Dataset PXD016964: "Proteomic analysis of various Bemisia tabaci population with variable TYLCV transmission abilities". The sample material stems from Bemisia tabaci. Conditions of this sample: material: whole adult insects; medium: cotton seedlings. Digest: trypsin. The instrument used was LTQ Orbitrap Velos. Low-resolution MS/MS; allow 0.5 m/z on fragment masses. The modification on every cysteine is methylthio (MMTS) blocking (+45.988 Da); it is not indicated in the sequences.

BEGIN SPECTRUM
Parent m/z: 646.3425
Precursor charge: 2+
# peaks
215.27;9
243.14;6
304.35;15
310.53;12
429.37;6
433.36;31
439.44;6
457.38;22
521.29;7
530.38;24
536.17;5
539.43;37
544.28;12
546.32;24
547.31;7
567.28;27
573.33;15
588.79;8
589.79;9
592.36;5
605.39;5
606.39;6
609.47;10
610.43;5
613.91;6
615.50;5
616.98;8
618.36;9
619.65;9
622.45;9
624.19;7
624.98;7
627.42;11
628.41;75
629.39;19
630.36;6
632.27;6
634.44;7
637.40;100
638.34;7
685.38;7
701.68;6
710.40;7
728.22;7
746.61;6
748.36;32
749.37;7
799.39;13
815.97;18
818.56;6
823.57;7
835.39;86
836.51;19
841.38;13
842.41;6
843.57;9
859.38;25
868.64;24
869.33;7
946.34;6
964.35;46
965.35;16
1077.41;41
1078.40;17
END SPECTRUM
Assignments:
- b2, 215.27
- y2, 304.35
- a4, 429.37
- y3, 433.36
- b4, 457.38
- y9-H2O^2, 530.38
- y9^2, 539.43
- b5, 544.28
- y4, 546.32
- y4 isotope, 547.31
- y10^2, 589.79
- b6-H2O, 627.42
- precursor-H2O^2, 637.40
- b7-H2O, 728.22
- y6, 748.36
- y6 isotope, 749.37
- y7, 835.39
- y7 isotope, 836.51
- b8-H2O, 841.38
- b8-H2O isotope, 842.41
- b8, 859.38
- y8-H2O, 946.34
- y8, 964.35
- y8 isotope, 965.35
- y9, 1077.41
- y9 isotope, 1078.40
Candidate peptides:
- LTLESTTLEER - high
Modifications: none
Elemental formula: C54H94N14O22
Calculated monoisotopic mass: 1290.6667 Da
Matched intensity: 61%
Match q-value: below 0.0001
Taxon: Bemisia tabaci
Precursor neutral mass: 1290.670 Da
Order not shown by the fragments: E10-R11